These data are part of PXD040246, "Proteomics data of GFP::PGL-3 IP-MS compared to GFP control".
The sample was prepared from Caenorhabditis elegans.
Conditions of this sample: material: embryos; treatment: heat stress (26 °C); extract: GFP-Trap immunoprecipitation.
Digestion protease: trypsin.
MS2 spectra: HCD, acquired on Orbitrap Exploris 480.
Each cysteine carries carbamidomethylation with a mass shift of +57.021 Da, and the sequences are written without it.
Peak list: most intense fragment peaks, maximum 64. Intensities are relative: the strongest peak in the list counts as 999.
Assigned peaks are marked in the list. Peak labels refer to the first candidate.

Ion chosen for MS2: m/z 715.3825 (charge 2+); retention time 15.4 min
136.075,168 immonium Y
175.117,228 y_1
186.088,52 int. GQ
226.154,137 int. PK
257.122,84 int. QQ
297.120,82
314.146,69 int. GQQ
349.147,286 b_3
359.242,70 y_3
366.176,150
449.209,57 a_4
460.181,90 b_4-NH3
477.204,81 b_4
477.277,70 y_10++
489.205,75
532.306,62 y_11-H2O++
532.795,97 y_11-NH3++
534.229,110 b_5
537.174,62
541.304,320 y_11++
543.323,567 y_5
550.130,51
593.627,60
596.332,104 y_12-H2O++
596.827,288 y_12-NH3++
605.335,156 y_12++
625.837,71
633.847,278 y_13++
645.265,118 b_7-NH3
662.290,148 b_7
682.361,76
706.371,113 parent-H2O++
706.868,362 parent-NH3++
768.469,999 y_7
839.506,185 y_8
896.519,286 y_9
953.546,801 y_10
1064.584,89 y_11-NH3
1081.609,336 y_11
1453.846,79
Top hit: YGQQGGAPKPSAIR
Match confidence: 0.99
Formula: C62H100N20O19
Precursor mass error: +2.2 ppm
Backbone bonds with an ion: 10 of 13
From protein: A-to-I RNA editing regulator adr-1 (adr-1, Q9U3D6)
Residues: 96-109
Taxon: Caenorhabditis elegans
Residues the ladder does not order: P8-K9, P10-S11, A12-I13